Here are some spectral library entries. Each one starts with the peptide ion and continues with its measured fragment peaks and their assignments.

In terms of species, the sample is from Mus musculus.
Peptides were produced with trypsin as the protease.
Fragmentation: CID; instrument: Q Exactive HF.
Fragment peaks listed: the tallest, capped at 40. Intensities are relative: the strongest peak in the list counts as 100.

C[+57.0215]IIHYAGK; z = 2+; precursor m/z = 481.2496
204.135 ... 5 [y(2)]
229.100 ... 5
246.127 ... 46 [a(2)]
251.150 ... 14 [int. IH]
273.135 ... 10 [int. HY-CO]
274.123 ... 20 [b(2)]
275.162 ... 5
275.171 ... 9 [y(3)]
301.130 ... 20 [int. HY]
354.155 ... 17
364.237 ... 6 [int. IIH]
372.165 ... 7 [int. HYA]
387.204 ... 11 [b(3)]
414.213 ... 28 [int. IHY]
429.188 ... 11 [int. HYAG]
438.235 ... 62 [y(4)]
447.197 ... 8
472.240 ... 12
485.252 ... 19 [int. IHYA]
496.273 ... 18 [a(4)]
507.240 ... 14
524.266 ... 18 [b(4)]
542.270 ... 8
557.283 ... 10
575.294 ... 100 [y(5)]
598.334 ... 6
642.306 ... 7
659.335 ... 9 [a(5)]
670.303 ... 10
670.362 ... 12
687.330 ... 21 [b(5)]
688.377 ... 99 [y(6)]
741.341 ... 7
758.366 ... 7 [b(6)]
797.365 ... 6
801.466 ... 13 [y(7)]
816.383 ... 8
833.401 ... 7
943.471 ... 21
961.492 ... 25 [prec]
Confidence: secure

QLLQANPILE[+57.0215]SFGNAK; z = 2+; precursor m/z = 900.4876
242.148 ... 9 [b(2)]
274.117 ... 5
320.164 ... 8
355.235 ... 7 [b(3)]
437.235 ... 5
437.249 ... 5
447.249 ... 5
466.268 ... 16 [b(4)-NH3]
483.293 ... 6 [b(4)]
510.296 ... 5 [int. PILE[+57.0215]]
536.282 ... 12 [y(5)]
537.311 ... 15 [b(5)-NH3]
554.331 ... 9 [b(5)]
623.315 ... 9 [y(6)]
623.350 ... 6
623.832 ... 5 [y(11)^2]
668.376 ... 20 [b(6)]
689.360 ... 6
723.373 ... 5 [y(13)^2]
809.381 ... 19 [y(7)]
861.482 ... 4 [b(8)-NH3]
878.475 ... 6
894.471 ... 5
910.443 ... 5
1016.565 ... 5
1132.609 ... 37 [y(10)]
1149.034 ... 5
1185.125 ... 5
1246.635 ... 5 [y(11)]
1247.660 ... 12 [b(11)-NH3]
1523.855 ... 58
1565.789 ... 5
1565.801 ... 5 [b(14)-NH3]
1705.907 ... 7
1757.943 ... 5
1765.929 ... 15
1781.945 ... 44
1797.912 ... 59
1798.964 ... 100
1800.853 ... 10
Confidence: probable